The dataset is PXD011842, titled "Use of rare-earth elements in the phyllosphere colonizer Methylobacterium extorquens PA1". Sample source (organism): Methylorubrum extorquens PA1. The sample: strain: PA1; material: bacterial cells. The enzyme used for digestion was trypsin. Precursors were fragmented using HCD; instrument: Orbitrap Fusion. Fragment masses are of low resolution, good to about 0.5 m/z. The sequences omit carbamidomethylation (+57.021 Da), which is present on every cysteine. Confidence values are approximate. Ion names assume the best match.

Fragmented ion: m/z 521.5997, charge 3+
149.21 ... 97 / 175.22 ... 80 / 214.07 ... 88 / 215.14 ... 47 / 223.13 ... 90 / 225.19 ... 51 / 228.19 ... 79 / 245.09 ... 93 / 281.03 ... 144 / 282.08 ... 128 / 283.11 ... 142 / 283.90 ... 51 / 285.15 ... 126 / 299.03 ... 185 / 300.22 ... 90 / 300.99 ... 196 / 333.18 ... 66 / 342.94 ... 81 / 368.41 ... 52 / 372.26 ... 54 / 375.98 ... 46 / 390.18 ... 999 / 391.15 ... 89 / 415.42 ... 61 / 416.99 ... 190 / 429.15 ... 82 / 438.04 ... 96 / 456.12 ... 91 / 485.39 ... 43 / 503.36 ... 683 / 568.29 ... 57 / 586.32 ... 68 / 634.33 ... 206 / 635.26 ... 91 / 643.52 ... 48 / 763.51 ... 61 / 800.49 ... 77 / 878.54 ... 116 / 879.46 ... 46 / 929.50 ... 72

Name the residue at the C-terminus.
R (arginine).

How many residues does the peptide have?
Residue count: 15.

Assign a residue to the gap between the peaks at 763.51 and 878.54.
Observed 115.03, residue mass 115.03, matched to aspartate (D).

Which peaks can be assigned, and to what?
175.22 [y1], 299.03 [b3], 333.18 [y3], 372.26 [y4-18], 390.18 [y4], 391.15 [y4 isotope], 456.12 [b5-17 or b9-18^2], 485.39 [y5-18], 503.36 [y5], 568.29 [b6-18], 586.32 [b6], 634.33 [y6], 635.26 [y6 isotope], 763.51 [y7], 800.49 [b8], 878.54 [y8], 879.46 [y8 isotope], 929.50 [b9]

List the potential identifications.
LNASSLVDEMLGSAR, 0.99

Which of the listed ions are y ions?
y1, y3, y4, y5, y6, y7 and y8.